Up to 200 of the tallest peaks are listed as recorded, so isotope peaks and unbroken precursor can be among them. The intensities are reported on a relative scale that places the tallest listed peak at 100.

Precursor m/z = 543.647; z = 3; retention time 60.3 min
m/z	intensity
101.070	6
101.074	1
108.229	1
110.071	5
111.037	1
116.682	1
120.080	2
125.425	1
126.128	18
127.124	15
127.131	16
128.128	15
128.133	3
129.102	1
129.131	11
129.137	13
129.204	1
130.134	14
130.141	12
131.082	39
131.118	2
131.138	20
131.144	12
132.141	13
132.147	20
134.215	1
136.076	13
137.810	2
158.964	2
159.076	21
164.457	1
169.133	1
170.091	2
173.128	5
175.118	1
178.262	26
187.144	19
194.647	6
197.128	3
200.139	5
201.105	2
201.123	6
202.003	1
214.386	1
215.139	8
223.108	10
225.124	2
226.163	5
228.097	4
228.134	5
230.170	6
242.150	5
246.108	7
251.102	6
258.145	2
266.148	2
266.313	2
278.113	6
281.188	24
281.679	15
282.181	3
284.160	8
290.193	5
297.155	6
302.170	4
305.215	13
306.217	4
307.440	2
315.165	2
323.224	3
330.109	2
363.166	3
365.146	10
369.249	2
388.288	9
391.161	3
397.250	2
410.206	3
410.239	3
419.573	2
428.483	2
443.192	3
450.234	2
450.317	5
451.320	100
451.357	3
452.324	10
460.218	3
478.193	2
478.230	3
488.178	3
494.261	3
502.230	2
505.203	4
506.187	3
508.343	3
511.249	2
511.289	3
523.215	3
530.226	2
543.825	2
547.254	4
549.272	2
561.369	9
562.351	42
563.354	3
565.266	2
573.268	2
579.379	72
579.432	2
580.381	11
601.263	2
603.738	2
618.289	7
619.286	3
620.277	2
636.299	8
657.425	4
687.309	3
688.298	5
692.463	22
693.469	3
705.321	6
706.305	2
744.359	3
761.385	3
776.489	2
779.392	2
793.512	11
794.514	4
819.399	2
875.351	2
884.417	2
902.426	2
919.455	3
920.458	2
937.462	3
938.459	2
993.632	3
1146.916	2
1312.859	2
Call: SASYNLSLTLQK[TMTpro]
Certainty: 99%
Mods: a TMTpro tag on K12
Formula: C66[13C]7H122N16[15N]2O23
Monoisotopic mass: 1627.9106 Da
Protein's organism: Mus musculus
Measured neutral mass: 1627.919 Da
Assigned peaks: 101.070 imm. Q, 126.128 reporter ion, 127.124 reporter ion, 127.131 reporter ion, 128.128 reporter ion, 128.133 reporter ion, 129.131 reporter ion, 129.137 reporter ion, 130.134 reporter ion, 130.141 reporter ion, 131.138 reporter ion, 131.144 reporter ion, 132.141 reporter ion, 132.147 reporter ion, 136.076 imm. Y, 159.076 b2, 173.128 LS-CO internal, 187.144 LT-CO internal, 197.128 LT-H2O internal, 200.139 NL-CO internal, 201.123 LS internal, 215.139 LT internal, 223.108 SY-CO internal, 226.163 y1++, 228.097 b3-H2O, 228.134 NL internal, 242.150 LQ internal, 246.108 b3, 251.102 SY internal, 278.113 YN internal, 281.679 y2-NH3++, 282.181 y2-NH3++ isotope, 284.160 SLT-H2O internal, 290.193 y2++, 297.155 NLS-H2O internal, 302.170 SLT internal, 305.215 tag ion, 306.217 tag ion isotope, 315.165 NLS internal, 365.146 SYN internal, 391.161 b4-H2O, 451.320 y1, 452.324 y1 isotope, 478.230 SYNL internal, 505.203 b5-H2O, 506.187 b5-NH3, 523.215 b5, 561.369 y2-H2O, 562.351 y2-NH3, 563.354 y2-NH3 isotope, 579.379 y2, 580.381 y2 isotope, 618.289 b6-H2O, 636.299 b6, 692.463 y3, 693.469 y3 isotope, 705.321 b7-H2O, 706.305 b7-NH3, 776.489 y4-NH3, 793.512 y4, 794.514 y4 isotope, 919.455 b9-H2O, 920.458 b9-H2O isotope, 937.462 b9, 938.459 b9 isotope, 993.632 y6

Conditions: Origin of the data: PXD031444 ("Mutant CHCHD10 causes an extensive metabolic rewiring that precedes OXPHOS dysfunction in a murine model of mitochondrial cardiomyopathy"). Biological source: Mus musculus. Recorded for this sample: material: heart. Cleavage enzyme: trypsin. Setup: Orbitrap Fusion Lumos, HCD.